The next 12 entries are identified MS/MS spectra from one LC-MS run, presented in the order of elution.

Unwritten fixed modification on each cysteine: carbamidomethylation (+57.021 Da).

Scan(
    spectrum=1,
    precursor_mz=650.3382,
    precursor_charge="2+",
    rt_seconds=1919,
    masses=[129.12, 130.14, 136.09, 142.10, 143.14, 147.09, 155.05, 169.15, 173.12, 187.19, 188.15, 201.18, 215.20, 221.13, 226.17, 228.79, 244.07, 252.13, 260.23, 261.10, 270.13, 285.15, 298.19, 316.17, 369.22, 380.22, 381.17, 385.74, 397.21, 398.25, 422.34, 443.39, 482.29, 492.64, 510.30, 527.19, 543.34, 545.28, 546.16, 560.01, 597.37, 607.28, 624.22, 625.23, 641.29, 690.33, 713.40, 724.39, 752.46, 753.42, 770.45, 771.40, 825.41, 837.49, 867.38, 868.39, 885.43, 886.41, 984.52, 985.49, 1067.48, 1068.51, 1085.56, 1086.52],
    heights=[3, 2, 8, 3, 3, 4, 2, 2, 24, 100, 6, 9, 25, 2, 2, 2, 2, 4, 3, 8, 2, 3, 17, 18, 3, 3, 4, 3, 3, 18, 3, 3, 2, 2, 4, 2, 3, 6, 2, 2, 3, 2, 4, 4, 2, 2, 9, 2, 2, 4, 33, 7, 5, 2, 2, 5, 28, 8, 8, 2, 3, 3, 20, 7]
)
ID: TITVDGPAFHNK
Confidence in the match: very strong, 99%
Modified residues: none | Cleavages seen: 9 of 11 | Neutral mass: 1298.662 Da | Order not fixed by the main ion series: T1-I2, P7-A8
Annotated peaks: 129.12 is y1-H2O | 147.09 is y1 | 187.19 is a2 | 215.20 is b2 | 261.10 is y2 | 298.19 is b3-H2O | 316.17 is b3 | 380.22 is y3-H2O | 381.17 is y3-NH3 | 385.74 is y7++ | 397.21 is b4-H2O | 398.25 is y3 | 527.19 is y4-H2O | 543.34 is y10++ | 545.28 is y4 | 546.16 is y4 13C | 713.40 is y6 | 753.42 is y7-NH3 | 770.45 is y7 | 771.40 is y7 13C | 867.38 is y8-H2O | 868.39 is y8-NH3 | 885.43 is y8 | 886.41 is y8 13C | 984.52 is y9 | 985.49 is y9 13C | 1067.48 is y10-H2O | 1068.51 is y10-NH3 | 1085.56 is y10 | 1086.52 is y10 13C

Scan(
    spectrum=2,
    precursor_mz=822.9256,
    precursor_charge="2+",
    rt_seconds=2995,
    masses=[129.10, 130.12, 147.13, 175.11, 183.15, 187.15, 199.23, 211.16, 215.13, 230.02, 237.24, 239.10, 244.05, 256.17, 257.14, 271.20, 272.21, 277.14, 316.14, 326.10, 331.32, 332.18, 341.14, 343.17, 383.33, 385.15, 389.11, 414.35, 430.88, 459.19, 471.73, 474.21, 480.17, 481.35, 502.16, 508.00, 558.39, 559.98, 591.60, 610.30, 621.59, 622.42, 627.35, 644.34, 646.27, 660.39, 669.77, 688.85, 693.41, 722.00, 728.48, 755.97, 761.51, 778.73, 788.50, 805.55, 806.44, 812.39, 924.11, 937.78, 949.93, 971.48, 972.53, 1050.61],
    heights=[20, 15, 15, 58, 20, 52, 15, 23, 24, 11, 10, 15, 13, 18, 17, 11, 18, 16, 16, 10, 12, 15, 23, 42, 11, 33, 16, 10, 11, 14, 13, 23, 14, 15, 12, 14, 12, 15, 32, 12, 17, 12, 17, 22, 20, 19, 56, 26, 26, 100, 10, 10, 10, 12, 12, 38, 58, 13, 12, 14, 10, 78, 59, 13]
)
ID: TLGSESVPLDATAAGAGK
Confidence in the match: strong, 90%
Modified residues: none | Cleavages seen: 7 of 17 | Neutral mass: 1643.837 Da | Order not fixed by the main ion series: T1-L2, S4-V7, P8-D10, A11-T12, G15-G17
Annotated peaks: 129.10 is y1-H2O | 147.13 is y1 | 187.15 is a2 | 215.13 is b2 | 244.05 is a3 | 272.21 is b3 | 332.18 is y4 | 341.14 is b4-H2O | 385.15 is y5-H2O | 474.21 is y6 | 646.27 is y8 | 971.48 is y11 | 972.53 is y11 13C

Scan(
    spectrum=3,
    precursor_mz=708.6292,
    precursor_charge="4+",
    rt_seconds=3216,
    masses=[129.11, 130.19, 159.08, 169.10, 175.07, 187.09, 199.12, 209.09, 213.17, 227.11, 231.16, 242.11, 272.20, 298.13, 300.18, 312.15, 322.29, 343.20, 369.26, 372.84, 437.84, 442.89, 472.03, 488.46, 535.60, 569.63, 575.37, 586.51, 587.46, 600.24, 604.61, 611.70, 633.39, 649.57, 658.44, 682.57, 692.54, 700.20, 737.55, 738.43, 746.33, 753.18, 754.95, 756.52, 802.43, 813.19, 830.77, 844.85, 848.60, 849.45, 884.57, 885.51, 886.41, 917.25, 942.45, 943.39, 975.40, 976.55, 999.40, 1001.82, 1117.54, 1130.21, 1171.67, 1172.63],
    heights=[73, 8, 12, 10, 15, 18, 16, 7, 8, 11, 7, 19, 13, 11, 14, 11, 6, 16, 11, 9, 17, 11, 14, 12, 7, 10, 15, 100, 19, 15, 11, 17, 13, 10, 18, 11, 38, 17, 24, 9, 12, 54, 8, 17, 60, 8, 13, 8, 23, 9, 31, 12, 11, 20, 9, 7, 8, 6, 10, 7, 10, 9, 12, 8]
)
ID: DAIKFPDVIHALKPDPVTHHQEPAR
Confidence in the match: very strong, 99%
Modified residues: none | Cleavages seen: 18 of 24 | Neutral mass: 2830.488 Da | Order not fixed by the main ion series: D1-A2, P6-D7, P14-D15, P16-V17, Q21-E22, P23-A24
Annotated peaks: 159.08 is a2 | 169.10 is b2-H2O | 175.07 is y1 | 187.09 is b2 | 272.20 is a3 | 300.18 is b3 | 343.20 is y3 | 369.26 is y6++ | 437.84 is y7++ | 488.46 is y8++ | 575.37 is b5 | 586.51 is y10++ | 600.24 is y5 | 604.61 is b11++ | 611.70 is y16+++ | 649.57 is y17+++ | 682.57 is y18+++ | 692.54 is y12++ | 753.18 is y20+++ | 756.52 is y13++ | 802.43 is y21+++ | 813.19 is y14++ | 830.77 is b22+++ or b15++ | 844.85 is y22+++ | 848.60 is y15++ | 917.25 is y16++ | 975.40 is y8 | 1171.67 is y10 | 1172.63 is y10 13C

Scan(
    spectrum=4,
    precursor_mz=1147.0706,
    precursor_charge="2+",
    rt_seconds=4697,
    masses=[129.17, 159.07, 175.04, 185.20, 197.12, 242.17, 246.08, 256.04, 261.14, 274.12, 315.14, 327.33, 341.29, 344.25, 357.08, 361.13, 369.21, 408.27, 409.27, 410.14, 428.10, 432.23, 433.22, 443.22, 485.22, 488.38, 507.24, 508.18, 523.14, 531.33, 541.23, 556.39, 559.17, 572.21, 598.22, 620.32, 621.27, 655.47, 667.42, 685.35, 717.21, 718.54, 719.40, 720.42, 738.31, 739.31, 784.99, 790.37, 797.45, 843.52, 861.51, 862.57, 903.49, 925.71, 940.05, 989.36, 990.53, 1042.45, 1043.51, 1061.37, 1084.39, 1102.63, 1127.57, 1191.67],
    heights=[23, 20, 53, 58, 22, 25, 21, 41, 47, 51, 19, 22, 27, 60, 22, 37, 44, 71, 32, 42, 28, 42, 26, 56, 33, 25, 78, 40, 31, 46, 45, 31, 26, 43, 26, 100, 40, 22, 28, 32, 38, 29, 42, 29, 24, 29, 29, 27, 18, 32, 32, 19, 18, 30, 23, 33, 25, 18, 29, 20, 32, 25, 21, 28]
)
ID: DGTITAGSASQISDGAAAVIVM[Oxidation]NK
Confidence in the match: very strong, 99%
Modified residues: oxidation on M22 | Cleavages seen: 13 of 23 | Neutral mass: 2292.127 Da | Order not fixed by the main ion series: D1-G2, I4-T5, G7-Q11, S13-A16, N23-K24
Annotated peaks: 129.17 is y1-H2O | 246.08 is a3 | 256.04 is b3-H2O | 261.14 is y2 | 274.12 is b3 | 369.21 is b4-H2O | 408.27 is y3 | 507.24 is y4 | 541.23 is b6-H2O | 559.17 is b6 | 598.22 is b7-H2O | 620.32 is y5 | 621.27 is y5 13C | 685.35 is b8-H2O | 719.40 is y6 | 790.37 is y7 | 843.52 is y8-H2O or b10-H2O | 861.51 is y8 | 862.57 is y8 13C | 903.49 is y19++ | 989.36 is b11 | 990.53 is b11 13C | 1061.37 is y22++ | 1102.63 is b12 | 1191.67 is y12

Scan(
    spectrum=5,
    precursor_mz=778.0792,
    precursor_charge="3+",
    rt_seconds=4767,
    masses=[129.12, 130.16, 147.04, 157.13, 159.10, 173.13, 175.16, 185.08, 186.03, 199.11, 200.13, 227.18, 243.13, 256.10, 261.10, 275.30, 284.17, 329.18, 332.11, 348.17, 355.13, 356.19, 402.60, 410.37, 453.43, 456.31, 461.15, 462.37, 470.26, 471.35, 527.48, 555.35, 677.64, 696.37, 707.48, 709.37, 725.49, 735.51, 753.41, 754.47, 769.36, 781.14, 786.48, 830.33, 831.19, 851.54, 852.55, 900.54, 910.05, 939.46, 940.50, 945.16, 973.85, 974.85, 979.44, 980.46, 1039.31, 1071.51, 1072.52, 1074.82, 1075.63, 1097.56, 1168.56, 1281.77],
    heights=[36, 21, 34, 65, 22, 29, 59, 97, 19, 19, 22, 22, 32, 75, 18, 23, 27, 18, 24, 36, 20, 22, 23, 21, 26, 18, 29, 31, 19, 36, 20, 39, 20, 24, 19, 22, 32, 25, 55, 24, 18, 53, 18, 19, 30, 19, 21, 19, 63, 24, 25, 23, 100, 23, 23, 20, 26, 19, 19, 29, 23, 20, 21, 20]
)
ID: ALAMGASAVGIGRPYAWGAALGGSK
Confidence in the match: strong, 90%
Modified residues: none | Cleavages seen: 9 of 24 | Neutral mass: 2331.216 Da | Order not fixed by the main ion series: A1-L2, A6-A8, G10-A20, G22-S24
Annotated peaks: 129.12 is y1-H2O | 147.04 is y1 | 157.13 is a2 | 159.10 is imm(W) | 185.08 is b2 | 256.10 is b3 | 348.17 is y4 | 461.15 is y5 | 781.14 is y16++ | 830.33 is y17++ | 945.16 is y20++ | 973.85 is y21++ | 1039.31 is y22++ | 1074.82 is y23++

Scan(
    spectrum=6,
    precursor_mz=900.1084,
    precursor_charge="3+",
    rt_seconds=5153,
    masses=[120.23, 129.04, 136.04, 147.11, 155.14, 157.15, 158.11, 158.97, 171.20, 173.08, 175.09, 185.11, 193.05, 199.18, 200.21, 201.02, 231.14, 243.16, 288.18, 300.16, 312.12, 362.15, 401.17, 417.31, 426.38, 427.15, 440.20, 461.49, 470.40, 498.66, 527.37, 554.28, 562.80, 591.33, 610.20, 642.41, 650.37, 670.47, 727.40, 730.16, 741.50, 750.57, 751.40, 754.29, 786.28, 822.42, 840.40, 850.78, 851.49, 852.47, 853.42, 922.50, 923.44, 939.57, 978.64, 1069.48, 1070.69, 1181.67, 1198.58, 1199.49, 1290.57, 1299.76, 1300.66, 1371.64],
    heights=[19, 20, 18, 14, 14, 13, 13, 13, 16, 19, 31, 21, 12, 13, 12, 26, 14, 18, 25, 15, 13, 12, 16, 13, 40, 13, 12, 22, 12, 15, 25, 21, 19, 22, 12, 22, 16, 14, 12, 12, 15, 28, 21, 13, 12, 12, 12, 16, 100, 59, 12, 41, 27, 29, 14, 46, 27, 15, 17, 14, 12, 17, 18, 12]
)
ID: TPDSPTQLVGGAGFATEFAPAEHLER
Confidence in the match: very strong, 99%
Modified residues: none | Cleavages seen: 15 of 25 | Neutral mass: 2697.303 Da | Order not fixed by the main ion series: T1-P2, D3-S4, P5-Q7, G10-G13, F14-A15, A21-E22, L24-E25
Annotated peaks: 120.23 is imm(F) | 157.15 is y1-H2O | 158.11 is y1-NH3 | 171.20 is a2 | 175.09 is y1 | 199.18 is b2 | 401.17 is b4 | 417.31 is y3 | 426.38 is y7++ | 554.28 is y4 | 591.33 is b13++ | 650.37 is y11++ | 727.40 is b7 | 754.29 is y6 | 822.42 is b8-H2O | 840.40 is b8 | 851.49 is y7 | 852.47 is y7 13C | 922.50 is y8 | 923.44 is y8 13C | 939.57 is b9 | 1069.48 is y9 | 1181.67 is b13 | 1198.58 is y10 | 1199.49 is y10 13C

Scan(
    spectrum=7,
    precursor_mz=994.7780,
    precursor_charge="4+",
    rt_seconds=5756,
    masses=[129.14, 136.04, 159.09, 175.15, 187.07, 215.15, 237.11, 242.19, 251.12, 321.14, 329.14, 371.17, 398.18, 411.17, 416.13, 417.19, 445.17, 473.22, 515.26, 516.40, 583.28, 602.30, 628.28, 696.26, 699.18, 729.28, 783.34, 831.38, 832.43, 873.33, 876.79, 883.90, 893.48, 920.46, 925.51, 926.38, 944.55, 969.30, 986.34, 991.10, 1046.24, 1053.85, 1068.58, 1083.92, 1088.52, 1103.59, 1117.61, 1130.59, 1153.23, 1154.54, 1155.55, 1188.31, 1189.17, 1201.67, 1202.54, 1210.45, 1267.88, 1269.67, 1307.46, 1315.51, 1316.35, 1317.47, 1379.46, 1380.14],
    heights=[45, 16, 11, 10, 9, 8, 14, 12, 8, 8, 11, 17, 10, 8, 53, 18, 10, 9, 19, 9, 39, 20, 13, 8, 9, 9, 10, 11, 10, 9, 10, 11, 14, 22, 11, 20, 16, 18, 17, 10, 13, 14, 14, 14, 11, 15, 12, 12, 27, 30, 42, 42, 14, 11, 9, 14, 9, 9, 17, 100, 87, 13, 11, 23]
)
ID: MFHVLTLTYLKPLDVVDQTRPAHVAWLNDEVAAGR
Confidence in the match: strong, 90%
Modified residues: none | Cleavages seen: 13 of 34 | Neutral mass: 3975.083 Da | Order not fixed by the main ion series: M1-H3, L7-K11, P12-L13, D14-V16, D17-A25, N28-D29, V31-G34
Annotated peaks: 136.04 is imm(Y) | 159.09 is imm(W) | 175.15 is y1 | 215.15 is y2-NH3 | 237.11 is y5++ | 251.12 is a2 | 398.18 is b3-H2O | 416.13 is b3 | 417.19 is b3 13C | 473.22 is y5 | 515.26 is b4 | 602.30 is y6 | 628.28 is b5 | 729.28 is b6 | 831.38 is y8 | 925.51 is b8-H2O | 944.55 is y9 | 1053.85 is y19++ | 1088.52 is b9-H2O | 1130.59 is y10 | 1201.67 is y11 or b10-H2O | 1210.45 is y22++ | 1315.51 is y24++ | 1379.46 is y25++ or b24-H2O++

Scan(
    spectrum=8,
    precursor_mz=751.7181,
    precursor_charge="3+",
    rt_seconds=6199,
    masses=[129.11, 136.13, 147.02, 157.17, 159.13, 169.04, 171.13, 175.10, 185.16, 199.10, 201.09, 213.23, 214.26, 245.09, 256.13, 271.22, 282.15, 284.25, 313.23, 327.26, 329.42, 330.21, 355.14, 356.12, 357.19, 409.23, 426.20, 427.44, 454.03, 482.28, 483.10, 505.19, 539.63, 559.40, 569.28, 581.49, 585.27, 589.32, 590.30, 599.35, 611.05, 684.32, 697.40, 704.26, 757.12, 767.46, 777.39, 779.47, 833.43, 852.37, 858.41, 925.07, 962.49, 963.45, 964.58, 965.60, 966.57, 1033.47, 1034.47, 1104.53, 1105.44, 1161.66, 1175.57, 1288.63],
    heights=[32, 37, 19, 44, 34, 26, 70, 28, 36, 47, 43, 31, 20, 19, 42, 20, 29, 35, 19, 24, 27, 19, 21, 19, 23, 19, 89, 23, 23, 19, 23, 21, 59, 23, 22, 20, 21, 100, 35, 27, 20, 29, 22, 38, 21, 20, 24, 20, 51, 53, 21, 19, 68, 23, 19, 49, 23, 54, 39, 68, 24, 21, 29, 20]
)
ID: VVGVDVDPALIAAAEEDYPGPR
Confidence in the match: very strong, 99%
Modified residues: none | Cleavages seen: 17 of 21 | Neutral mass: 2252.132 Da | Order not fixed by the main ion series: D5-V6, P8-A9, G20-P21
Annotated peaks: 136.13 is imm(Y) | 157.17 is y1-H2O | 171.13 is a2 | 175.10 is y1 | 199.10 is b2 | 256.13 is b3 | 327.26 is a4 | 329.42 is y3 | 355.14 is b4 | 409.23 is y4-NH3 | 426.20 is y4 | 539.63 is b11++ | 569.28 is b6 | 589.32 is y5 | 590.30 is y5 13C | 611.05 is b13++ | 684.32 is b7 | 704.26 is y6 | 833.43 is y7 | 852.37 is b9 | 962.49 is y8 | 963.45 is y8 13C | 965.60 is b10 | 966.57 is b10 13C | 1033.47 is y9 | 1034.47 is y9 13C | 1104.53 is y10 | 1105.44 is y10 13C | 1175.57 is y11 | 1288.63 is y12

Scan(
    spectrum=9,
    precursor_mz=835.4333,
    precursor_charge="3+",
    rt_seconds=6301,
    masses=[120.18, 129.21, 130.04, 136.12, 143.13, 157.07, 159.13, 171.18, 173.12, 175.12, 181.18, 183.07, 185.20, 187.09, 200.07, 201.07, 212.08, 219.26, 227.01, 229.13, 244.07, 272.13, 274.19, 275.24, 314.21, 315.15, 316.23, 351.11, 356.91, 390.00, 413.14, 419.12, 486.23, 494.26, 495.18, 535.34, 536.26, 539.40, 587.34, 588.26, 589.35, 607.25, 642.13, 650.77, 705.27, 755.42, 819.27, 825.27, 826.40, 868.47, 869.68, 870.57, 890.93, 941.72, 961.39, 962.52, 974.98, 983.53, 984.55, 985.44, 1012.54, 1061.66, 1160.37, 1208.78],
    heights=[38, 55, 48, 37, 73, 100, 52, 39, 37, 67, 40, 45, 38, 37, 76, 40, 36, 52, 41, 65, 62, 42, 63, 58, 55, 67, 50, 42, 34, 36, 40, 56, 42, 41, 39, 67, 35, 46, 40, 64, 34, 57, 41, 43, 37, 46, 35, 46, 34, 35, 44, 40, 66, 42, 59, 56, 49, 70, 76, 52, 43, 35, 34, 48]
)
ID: QPGIDLGADEVMAFVAGQVAPYKK
Confidence in the match: strong, 90%
Modified residues: none | Cleavages seen: 3 of 23 | Neutral mass: 2503.278 Da | Order not fixed by the main ion series: Q1-E10, V11-V15, A16-A20, P21-K24
Annotated peaks: 120.18 is imm(F) | 136.12 is imm(Y) | 535.34 is y4 | 705.27 is y6 or y13++ | 755.42 is y14++ | 961.39 is y9

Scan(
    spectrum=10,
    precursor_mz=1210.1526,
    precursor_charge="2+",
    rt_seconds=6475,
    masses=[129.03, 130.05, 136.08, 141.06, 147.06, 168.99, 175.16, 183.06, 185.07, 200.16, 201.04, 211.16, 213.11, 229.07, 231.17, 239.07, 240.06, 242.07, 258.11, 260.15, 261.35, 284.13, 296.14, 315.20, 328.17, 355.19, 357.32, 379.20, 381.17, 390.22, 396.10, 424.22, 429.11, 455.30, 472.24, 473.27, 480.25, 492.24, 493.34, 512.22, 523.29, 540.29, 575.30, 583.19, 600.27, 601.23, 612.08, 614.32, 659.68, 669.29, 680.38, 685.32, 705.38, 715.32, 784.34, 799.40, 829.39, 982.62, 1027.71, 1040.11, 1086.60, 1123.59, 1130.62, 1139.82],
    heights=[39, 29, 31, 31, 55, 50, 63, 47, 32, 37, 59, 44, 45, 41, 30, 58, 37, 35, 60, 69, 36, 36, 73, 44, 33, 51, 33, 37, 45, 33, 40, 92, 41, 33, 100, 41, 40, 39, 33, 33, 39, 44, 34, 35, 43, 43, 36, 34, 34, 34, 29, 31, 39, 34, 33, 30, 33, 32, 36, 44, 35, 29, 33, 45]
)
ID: THGGAPAIGALFGAIGSLLDGAPDIK
Confidence in the match: strong, 90%
Modified residues: none | Cleavages seen: 10 of 25 | Neutral mass: 2418.291 Da | Order not fixed by the main ion series: T1-H2, G4-A5, P6-I8, A10-L19, G21-A22, P23-D24
Annotated peaks: 129.03 is y1-H2O | 147.06 is y1 | 211.16 is a2 | 239.07 is b2 | 260.15 is y2 | 296.14 is b3 | 424.22 is b5 | 472.24 is y4 | 473.27 is y4 13C | 600.27 is y6 | 705.38 is b8 | 715.32 is y7 | 829.39 is y17++

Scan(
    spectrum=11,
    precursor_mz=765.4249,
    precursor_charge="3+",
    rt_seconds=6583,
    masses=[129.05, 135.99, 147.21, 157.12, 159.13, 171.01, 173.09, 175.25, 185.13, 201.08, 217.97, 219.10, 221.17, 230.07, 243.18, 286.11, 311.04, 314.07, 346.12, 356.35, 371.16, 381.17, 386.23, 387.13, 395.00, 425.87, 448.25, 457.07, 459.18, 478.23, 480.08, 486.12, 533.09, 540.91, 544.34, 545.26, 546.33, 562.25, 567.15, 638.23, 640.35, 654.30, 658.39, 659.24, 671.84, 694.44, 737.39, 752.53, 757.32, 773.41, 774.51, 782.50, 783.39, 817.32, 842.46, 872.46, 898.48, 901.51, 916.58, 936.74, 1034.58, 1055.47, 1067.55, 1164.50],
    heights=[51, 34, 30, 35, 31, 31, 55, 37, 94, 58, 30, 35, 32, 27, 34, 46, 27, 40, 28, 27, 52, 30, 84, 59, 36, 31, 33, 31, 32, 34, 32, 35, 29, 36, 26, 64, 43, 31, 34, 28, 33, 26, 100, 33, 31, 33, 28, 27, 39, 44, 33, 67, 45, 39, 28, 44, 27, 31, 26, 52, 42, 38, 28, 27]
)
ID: GLDLSADPIALTAALVDIPSVSR
Confidence in the match: strong, 90%
Modified residues: none | Cleavages seen: 9 of 22 | Neutral mass: 2293.253 Da | Order not fixed by the main ion series: G1-L2, L4-A10, L11-L15, S20-S22
Annotated peaks: 157.12 is y1-H2O | 171.01 is b2 | 175.25 is y1 | 286.11 is b3 | 381.17 is b4-H2O | 448.25 is y4 | 545.26 is y5 | 654.30 is b7-H2O | 658.39 is y6 | 659.24 is y6 13C | 671.84 is y13++ | 752.53 is b16-H2O++ | 773.41 is y7 | 872.46 is y8

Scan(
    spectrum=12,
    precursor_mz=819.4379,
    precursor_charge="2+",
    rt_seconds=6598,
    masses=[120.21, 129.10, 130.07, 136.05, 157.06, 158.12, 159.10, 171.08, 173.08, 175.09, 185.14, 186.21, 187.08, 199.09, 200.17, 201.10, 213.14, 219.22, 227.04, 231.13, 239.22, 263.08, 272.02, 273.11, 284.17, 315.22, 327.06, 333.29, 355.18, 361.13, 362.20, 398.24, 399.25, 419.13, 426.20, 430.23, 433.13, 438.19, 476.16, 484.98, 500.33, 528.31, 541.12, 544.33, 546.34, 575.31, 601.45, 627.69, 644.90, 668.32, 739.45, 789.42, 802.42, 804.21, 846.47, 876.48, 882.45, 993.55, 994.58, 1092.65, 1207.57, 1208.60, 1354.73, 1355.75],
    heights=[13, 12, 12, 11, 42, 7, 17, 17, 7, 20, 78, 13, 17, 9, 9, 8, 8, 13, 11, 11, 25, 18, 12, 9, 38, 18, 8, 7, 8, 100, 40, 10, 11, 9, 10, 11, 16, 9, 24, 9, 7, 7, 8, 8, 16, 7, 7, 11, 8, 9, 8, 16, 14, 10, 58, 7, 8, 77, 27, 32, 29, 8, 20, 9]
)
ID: ALVFDVFGTLVDWR
Confidence in the match: very strong, 99%
Modified residues: none | Cleavages seen: 11 of 13 | Neutral mass: 1636.861 Da | Order not fixed by the main ion series: A1-L2, T9-L10
Annotated peaks: 120.21 is imm(F) | 157.06 is a2 or y1-H2O | 159.10 is imm(W) | 175.09 is y1 | 185.14 is b2 | 284.17 is b3 | 361.13 is y2 | 476.16 is y3 | 528.31 is b5-H2O | 546.34 is b5 | 575.31 is y4 | 789.42 is y6 | 846.47 is y7 | 993.55 is y8 | 994.58 is y8 13C | 1092.65 is y9 | 1207.57 is y10 | 1208.60 is y10 13C | 1354.73 is y11 | 1355.75 is y11 13C

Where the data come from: Sample organism: Mycolicibacterium smegmatis. The sample: material: whole cells; medium: Middlebrook 7H9; time: mid-exponential phase (OD600 0.8); genotype: nagA deletion mutant. The protein sample was treated with trypsin for digestion. Instrument = Orbitrap Fusion. Fragment masses are of low resolution, good to about 0.5 m/z.